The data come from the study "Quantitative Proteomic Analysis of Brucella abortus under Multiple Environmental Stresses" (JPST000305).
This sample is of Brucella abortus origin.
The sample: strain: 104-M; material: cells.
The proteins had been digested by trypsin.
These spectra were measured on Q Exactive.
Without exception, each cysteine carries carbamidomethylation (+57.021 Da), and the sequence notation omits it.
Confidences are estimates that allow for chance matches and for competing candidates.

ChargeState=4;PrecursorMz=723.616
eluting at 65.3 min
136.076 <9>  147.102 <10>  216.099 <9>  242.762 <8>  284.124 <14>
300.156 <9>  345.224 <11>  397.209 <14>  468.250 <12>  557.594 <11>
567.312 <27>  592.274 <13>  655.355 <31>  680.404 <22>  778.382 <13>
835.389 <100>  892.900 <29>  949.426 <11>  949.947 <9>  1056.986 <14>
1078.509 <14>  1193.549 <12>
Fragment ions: 345.224 is y3+ +AVR, 778.382 is y7+, 1078.509 is y9+ +HY, 1193.549 is y10+ +D, 835.389 is y14++, 892.900 is y15++ +D, 1056.986 is y18++ +TNI, 397.209 is b4+, 680.404 is b7+ +IAV, 216.099 is internal TN, 284.124 is internal PAD, 300.156 is internal ADI, 567.312 is internal PADIAV, 592.274 is internal PEHLD, 136.076 is Imm-Y
Proposed peptides:
- LPADIAVVTNIDPEHLDHYGNFDAVR (confidence 90%)
Formula: C129H195N35O41 | Theoretical neutral mass: 2890.4250 Da | Backbone bonds with an ion: 9 of 25 | Source protein: UDP-N-acetylmuramate--L-alanine ligase (murC, Q57C79) | Organism: Brucella abortus | Neutral mass: 2890.435 Da | Residues the ladder does not order: L1-D4, I5-V7, T9-I11, P13-L16, H18-Y19, G20-D23, A24-R26